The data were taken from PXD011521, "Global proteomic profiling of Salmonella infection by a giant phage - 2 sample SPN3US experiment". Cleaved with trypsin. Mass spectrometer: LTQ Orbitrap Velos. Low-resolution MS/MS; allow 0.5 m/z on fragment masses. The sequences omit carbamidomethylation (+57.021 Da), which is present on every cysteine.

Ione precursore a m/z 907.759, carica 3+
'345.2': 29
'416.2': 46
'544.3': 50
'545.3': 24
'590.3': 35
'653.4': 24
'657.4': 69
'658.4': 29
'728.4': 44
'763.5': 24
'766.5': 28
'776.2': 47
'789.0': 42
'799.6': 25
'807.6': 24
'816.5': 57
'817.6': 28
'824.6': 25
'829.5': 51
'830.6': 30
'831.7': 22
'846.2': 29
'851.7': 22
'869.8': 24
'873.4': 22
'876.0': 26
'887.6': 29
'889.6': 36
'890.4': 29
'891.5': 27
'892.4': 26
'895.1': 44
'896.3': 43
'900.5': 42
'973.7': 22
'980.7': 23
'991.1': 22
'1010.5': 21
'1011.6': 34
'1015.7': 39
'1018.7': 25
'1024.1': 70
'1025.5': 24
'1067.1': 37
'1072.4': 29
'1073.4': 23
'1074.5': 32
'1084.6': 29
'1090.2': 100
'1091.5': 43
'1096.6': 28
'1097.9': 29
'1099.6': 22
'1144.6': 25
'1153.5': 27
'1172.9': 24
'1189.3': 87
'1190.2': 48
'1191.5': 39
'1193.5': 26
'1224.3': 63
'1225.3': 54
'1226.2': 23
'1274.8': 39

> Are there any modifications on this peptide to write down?
None to report.

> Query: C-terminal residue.
Arginine, R.

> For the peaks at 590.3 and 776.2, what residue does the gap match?
The difference is 185.9, which corresponds to tryptophan (W), residue mass 186.1.

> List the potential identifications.
DDPDFWQSVTGSIEEGETALQAAVR, almost certain, 99%

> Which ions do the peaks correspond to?
y3 (345.2); y4 (416.2); y5 (544.3); y5 isotope (545.3); b5 (590.3); y6 (657.4); y6 isotope (658.4); y7 (728.4); b6 (776.2); y16++ (816.5); y8 (829.5); y8 isotope (830.6); b16-H2O++ (873.4); y19++ (973.7); y10 (1015.7); b19-H2O++ (1024.1); b9-H2O (1072.4); y11 (1144.6); b21++ (1153.5); b22++ (1189.3); b10 (1191.5)

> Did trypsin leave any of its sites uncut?
No, none.

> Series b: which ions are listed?
b5, b6, b10, b21 and b22.